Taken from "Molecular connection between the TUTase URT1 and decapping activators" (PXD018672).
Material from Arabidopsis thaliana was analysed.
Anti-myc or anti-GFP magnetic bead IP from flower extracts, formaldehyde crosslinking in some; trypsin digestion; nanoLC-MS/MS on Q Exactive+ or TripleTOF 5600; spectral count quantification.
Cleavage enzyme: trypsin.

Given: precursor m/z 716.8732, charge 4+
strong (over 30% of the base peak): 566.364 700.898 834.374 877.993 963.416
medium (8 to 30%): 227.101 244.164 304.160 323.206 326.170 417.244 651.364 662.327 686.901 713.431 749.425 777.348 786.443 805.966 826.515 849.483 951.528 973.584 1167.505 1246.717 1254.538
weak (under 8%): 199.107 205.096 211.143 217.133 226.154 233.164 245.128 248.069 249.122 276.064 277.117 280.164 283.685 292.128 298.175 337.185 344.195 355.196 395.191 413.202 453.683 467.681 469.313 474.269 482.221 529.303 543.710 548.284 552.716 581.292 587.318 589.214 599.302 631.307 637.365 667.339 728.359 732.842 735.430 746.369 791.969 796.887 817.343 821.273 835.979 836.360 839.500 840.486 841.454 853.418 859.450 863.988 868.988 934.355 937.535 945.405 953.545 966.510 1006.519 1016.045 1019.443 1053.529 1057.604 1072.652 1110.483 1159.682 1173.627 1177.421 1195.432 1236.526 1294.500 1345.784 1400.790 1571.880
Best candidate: KNLIPIFYGTGPSEIMGLVNC(+57.02)NAIDK
Confidence: 0.60
Precursor neutral mass: 2863.464 Da
Identified fragments: 226.15 -> b4-H2O^2, 283.69 -> b5^2, 469.31 -> b4, 566.36 -> b5, 651.36 -> b12^2, 817.34 -> y7-NH3, 826.52 -> b7, 834.37 -> y7, 966.51 -> b18^2, 1016.05 -> b19^2